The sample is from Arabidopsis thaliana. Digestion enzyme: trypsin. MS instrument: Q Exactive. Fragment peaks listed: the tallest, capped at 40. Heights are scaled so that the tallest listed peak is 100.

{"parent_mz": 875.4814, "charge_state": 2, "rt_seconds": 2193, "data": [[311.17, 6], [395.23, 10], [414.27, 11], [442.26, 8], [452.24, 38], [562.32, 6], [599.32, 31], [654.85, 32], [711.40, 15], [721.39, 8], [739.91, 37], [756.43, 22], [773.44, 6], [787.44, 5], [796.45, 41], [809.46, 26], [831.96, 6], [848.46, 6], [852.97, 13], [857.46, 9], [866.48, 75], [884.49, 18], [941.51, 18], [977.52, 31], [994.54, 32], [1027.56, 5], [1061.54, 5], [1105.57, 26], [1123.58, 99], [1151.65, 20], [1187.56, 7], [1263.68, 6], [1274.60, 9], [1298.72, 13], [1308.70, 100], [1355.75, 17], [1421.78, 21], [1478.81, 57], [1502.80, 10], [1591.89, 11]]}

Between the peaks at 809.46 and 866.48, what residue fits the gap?
The observed gap, 57.02, agrees with the residue mass of glycine (G), 57.02.

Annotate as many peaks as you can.
y(3) +FTK = 395.23 | y(5) +FG = 599.32 | y(7) +PL = 809.46 | y(8) +G = 866.48 | y(9) +Q = 994.54 | y(10) +E = 1123.58 | y(11) +K[Carbamidomethyl] = 1308.70 | y(11)++ = 654.85 | y(12) +L = 1421.78 | y(12)++ = 711.40 | y(13) +G = 1478.81 | y(13)++ = 739.91 | y(14) +L = 1591.89 | y(14)++ = 796.45 | y(15)++ +A = 831.96 | b(5) = 442.26 | b(7) +K[Carbamidomethyl]E = 756.43 | b(8) +Q = 884.49 | b(9) +G = 941.51 | b(11) +PL = 1151.65 | b(12) +F = 1298.72 | b(13) +G = 1355.75 | b(14) +F = 1502.80 | y(8)-H2O = 848.46 | y(9)-NH3 = 977.52 | y(10)-H2O = 1105.57 | y(14)-H2O++ = 787.44 | b(4)-H2O = 311.17

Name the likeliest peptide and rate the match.
SALGLK[Carbamidomethyl]EQGPLFGFTK [0.90]

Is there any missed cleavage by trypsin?
Zero missed sites.